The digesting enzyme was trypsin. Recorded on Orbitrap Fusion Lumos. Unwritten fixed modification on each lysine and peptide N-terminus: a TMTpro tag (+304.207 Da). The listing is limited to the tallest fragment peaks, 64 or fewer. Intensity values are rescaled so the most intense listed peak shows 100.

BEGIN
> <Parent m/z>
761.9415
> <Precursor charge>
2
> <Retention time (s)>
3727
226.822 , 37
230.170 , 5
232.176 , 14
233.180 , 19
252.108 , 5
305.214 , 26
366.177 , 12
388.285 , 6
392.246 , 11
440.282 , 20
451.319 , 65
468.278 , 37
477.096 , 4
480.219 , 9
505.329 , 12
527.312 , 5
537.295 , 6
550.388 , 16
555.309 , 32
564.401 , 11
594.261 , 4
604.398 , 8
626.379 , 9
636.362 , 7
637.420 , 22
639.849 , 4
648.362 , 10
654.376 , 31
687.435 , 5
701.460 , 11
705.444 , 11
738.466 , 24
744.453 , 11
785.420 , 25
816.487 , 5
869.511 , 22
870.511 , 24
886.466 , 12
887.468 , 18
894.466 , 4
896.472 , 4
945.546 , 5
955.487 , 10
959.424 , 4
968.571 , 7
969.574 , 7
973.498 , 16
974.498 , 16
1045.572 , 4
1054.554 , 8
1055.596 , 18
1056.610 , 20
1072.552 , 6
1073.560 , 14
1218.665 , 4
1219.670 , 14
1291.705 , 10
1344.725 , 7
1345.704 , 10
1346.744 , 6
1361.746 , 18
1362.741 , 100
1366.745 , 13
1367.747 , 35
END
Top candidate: YSVMTSVK, 0.99
Formula: C56[13C]14H117N11[15N]4O19S | Theoretical neutral mass: 1521.8722 Da | Precursor mass error: -2.5 ppm | Bonds covered: 7 of 7 | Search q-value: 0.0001 | Stretches of unproven order: none
Labelled peaks:
- 305.214: whole tag
- 440.282: a1
- 451.319: y1
- 468.278: b1
- 527.312: a2
- 537.295: b2-H2O
- 550.388: y2
- 555.309: b2
- 626.379: a3
- 636.362: b3-H2O
- 637.420: y3
- 654.376: b3
- 738.466: y4
- 785.420: b4
- 869.511: y5
- 870.511: y5 isotope
- 886.466: b5
- 955.487: b6-H2O
- 968.571: y6
- 969.574: y6 isotope
- 973.498: b6
- 974.498: b6 isotope
- 1054.554: b7-H2O